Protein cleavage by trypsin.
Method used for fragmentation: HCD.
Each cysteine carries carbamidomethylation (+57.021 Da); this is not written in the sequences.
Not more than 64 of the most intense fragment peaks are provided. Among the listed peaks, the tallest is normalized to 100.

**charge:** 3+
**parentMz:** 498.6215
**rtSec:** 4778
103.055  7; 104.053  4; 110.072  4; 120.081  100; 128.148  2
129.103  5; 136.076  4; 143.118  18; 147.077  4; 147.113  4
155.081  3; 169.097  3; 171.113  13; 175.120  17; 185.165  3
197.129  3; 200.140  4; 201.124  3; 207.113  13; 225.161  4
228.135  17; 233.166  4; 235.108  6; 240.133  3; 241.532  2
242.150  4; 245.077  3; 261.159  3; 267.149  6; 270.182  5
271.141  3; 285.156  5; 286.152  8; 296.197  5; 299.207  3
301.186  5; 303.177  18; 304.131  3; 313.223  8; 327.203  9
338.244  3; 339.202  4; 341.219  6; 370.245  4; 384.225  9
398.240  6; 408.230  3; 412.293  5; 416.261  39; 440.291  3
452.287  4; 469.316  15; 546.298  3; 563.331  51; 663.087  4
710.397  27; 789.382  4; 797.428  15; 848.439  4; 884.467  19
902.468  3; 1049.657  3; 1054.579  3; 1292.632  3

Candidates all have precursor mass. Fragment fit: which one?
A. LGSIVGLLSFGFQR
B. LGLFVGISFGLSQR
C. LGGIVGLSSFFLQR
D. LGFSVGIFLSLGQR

C

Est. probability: 99%
Ions assigned: Imm-F = 120.081; a2 = 143.118; b2 = 171.113; y1 = 175.120; a3 = 200.140; internal LS = 201.124; internal SF-CO = 207.113; b3 = 228.135; internal FL-CO = 233.166; internal SF = 235.108; internal LQ = 242.150; internal FL = 261.159; internal GIV = 270.182; y2-NH3 = 286.152; y2 = 303.177; a4 = 313.223; internal GGIV = 327.203; b4 = 341.219; internal FFL = 408.230; a5 = 412.293; y3 = 416.261; b5 = 440.291; y4-NH3 = 546.298; y4 = 563.331; y5 = 710.397; y6 = 797.428; y7 = 884.467; y9 = 1054.579